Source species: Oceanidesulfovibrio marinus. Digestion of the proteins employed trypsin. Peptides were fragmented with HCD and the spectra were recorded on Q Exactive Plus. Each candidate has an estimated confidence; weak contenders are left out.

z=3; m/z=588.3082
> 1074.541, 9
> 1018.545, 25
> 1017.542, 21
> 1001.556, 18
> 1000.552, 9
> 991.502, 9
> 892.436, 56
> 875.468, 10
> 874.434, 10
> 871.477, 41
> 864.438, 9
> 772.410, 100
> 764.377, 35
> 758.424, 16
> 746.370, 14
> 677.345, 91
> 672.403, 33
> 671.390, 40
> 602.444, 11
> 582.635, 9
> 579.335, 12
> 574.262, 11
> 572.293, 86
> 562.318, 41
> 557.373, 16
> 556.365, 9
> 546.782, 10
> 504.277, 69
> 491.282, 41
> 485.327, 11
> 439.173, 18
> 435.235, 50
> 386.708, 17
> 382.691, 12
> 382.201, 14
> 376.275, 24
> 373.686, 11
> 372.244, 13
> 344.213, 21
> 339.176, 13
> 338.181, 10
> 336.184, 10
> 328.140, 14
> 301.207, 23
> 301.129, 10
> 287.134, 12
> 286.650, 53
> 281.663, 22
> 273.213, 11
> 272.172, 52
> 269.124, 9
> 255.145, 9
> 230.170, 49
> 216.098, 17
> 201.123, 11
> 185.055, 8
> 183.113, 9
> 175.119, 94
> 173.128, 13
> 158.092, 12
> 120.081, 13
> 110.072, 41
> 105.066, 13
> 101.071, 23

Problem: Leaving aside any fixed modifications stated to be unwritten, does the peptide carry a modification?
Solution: Yes. What should be reported: a TMT 6/10/11-plex tag on the N-terminus.

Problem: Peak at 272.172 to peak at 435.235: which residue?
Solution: Between the peaks lies a gap of 163.063, matching tyrosine (Y), for which the residue mass is 163.063.

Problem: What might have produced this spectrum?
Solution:
- [+229.1629]-NFADSQVTVHYPR: confident

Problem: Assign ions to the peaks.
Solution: [(175.119, "y1+"), (272.172, "y2+"), (435.235, "y3+"), (572.293, "y4+"), (286.650, "y4++"), (336.184, "y5++"), (772.410, "y6+"), (386.708, "y6++"), (871.477, "y7+"), (344.213, "b1+"), (491.282, "b2+"), (562.318, "b3+"), (677.345, "b4+"), (764.377, "b5+"), (892.436, "b6+"), (991.502, "b7+"), (746.370, "b11++"), (158.092, "y1-NH3+"), (255.145, "y2-NH3+"), (1074.541, "b8-H2O+"), (864.438, "a6+"), (582.635, "prec-NH3+++"), (173.128, "VT-CO internal"), (183.113, "VT-H2O internal"), (201.123, "VT internal"), (216.098, "SQ internal"), (301.129, "HY internal"), (338.181, "TVH internal"), (101.071, "immonium Q"), (110.072, "immonium H"), (120.081, "immonium F"), (230.170, "cleaved tag")]
Likely also present: [+229.1629]-AALADSLER (2+, m/z 587.84): b2+ 372.244, b3+ 485.327, y4+ 504.277, b4+ 556.365, b5+ 671.390, b6+ 758.424, b8+ 1000.552